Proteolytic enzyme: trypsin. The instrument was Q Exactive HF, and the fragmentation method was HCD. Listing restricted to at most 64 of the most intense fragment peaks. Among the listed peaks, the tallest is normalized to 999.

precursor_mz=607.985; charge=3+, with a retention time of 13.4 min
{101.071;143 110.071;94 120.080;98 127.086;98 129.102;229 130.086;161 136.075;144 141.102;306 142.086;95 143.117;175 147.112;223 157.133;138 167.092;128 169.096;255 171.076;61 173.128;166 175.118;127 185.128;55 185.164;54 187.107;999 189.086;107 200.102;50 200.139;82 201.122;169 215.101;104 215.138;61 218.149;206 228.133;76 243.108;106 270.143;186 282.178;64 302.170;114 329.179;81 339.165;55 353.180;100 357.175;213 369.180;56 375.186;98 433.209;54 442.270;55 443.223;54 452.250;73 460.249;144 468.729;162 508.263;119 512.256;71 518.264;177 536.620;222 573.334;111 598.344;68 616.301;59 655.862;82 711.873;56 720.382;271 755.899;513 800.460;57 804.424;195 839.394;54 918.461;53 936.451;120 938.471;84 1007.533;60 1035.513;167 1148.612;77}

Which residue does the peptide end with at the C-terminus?
Lysine (K)

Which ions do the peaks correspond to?
Imm-Q	101.071
y1-H2O	129.102
y1-NH3	130.086
internal PA-CO	141.102
y1	147.112
internal PA	169.096
a2	187.107
internal QA	200.102
y2-H2O	200.139
y2-NH3	201.122
b2	215.101
y2	218.149
internal IN	228.133
internal NQ	243.108
y3-NH3	329.179
y4-NH3	443.223
y4	460.249
y16^3	536.620
y5	573.334
y12^2	598.344
b13-H2O^2	616.301
y13^2	655.862
y14-NH3^2	711.873
y14^2	720.382
y15^2	755.899
y8	800.460
y16^2	804.424

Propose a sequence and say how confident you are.
DVPAEDRPAAGAVINQAK
Posterior probability: 0.99